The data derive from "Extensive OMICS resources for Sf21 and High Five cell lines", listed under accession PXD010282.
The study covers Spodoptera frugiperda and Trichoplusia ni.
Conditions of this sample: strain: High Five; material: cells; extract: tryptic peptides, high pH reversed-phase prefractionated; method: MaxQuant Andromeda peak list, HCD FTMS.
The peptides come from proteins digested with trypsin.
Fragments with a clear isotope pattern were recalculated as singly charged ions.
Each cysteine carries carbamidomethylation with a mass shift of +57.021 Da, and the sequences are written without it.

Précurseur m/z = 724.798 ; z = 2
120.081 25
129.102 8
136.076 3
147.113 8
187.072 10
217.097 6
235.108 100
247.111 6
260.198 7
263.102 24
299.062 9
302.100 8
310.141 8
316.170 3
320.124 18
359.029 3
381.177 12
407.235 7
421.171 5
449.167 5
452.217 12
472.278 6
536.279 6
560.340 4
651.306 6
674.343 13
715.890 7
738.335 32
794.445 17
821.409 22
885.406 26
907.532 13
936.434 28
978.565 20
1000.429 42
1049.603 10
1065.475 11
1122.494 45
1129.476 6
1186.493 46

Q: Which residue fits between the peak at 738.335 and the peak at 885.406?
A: The step is 147.071; phenylalanine (F) has residue mass 147.068 and matches it.

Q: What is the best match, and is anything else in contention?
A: N(+0.98)FGEDFSDEM(+15.99)LK, probability 98%

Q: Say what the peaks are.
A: 235.108 -> a2, 1186.493 -> y10, 1122.494 -> y10-64, 1000.429 -> y8, 738.335 -> y6, 936.434 -> y8-64, 885.406 -> y7, 120.081 -> imm(F), 263.102 -> b2, 821.409 -> y7-64, 320.124 -> b3, 1065.475 -> y9-64, 187.072 -> GE internal, 302.100 -> GED internal, 129.102 -> y1-18, 147.113 -> y1, 407.235 -> y3, 260.198 -> y2, 651.306 -> y5, 1129.476 -> y9, 536.279 -> y4, 472.278 -> y4-64, 449.167 -> b4, 421.171 -> a4

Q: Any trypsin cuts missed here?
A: No missed sites.

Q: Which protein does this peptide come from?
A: Polyadenylate-binding protein (LOC118279494, A0A2H1W6T4, Spodoptera frugiperda), residues 198 to 209; the same sequence is also encoded elsewhere (other genes: 1).

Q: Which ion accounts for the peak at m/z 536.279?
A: Ion: y4. m/z: 536.279. Corresponds to the last 4 residues (EMLK), charge 1+.

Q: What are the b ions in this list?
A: b2, b3 and b4.